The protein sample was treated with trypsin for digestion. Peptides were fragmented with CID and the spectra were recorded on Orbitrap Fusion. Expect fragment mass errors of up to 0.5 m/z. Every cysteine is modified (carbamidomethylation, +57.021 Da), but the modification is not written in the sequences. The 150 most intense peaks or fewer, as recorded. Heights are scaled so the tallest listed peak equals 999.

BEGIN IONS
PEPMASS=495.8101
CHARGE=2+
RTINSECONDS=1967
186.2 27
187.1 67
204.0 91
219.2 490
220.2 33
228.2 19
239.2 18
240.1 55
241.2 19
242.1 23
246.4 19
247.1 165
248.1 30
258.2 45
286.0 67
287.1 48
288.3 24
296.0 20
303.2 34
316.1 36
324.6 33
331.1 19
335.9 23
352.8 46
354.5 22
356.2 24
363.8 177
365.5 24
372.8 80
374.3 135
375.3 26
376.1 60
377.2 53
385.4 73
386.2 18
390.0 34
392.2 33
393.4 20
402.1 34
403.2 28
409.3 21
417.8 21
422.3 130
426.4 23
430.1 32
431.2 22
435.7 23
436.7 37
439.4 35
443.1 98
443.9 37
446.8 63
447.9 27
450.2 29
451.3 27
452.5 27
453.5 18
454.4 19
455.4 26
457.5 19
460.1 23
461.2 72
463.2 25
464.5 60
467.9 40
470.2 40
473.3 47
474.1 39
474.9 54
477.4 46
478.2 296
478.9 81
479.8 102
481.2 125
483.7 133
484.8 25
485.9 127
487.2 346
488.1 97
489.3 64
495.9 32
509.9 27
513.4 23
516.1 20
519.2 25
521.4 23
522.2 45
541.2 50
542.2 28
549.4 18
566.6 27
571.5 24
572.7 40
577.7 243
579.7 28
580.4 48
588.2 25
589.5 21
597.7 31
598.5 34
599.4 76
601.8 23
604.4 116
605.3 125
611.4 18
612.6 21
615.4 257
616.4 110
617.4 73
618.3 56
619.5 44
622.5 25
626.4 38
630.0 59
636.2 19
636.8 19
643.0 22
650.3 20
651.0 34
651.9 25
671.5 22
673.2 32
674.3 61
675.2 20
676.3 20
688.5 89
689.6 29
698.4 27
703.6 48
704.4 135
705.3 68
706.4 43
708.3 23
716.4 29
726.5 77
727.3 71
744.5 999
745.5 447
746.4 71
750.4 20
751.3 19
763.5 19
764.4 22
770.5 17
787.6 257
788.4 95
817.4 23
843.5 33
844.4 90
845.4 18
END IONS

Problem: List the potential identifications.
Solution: FVEKLAVGK
P(correct): 99%

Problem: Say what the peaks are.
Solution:
  744.5 y7
  219.2 a2
  745.5 y7 iso1
  787.6 b7
  615.4 y6
  247.1 b2
  374.3 y4
  422.3 y8^2+
  616.4 y6 iso1
  788.4 b7 iso1
  204.0 y2
  844.4 b8
  688.5 b6
  303.2 y3
  843.5 y8
  689.6 b6 iso1
  375.3 y4 iso1
  845.4 b8 iso1

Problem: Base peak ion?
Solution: The ion at m/z 744.5 is y7, corresponding to the last 7 residues (EKLAVGK), charge 1+.

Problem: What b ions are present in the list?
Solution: b2, b6, b7 and b8.

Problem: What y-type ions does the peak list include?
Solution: y2, y3, y4, y6, y7 and y8.

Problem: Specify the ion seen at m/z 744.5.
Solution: The signal at m/z 744.5 is annotated y7: the last 7 residues (EKLAVGK), charge 1+.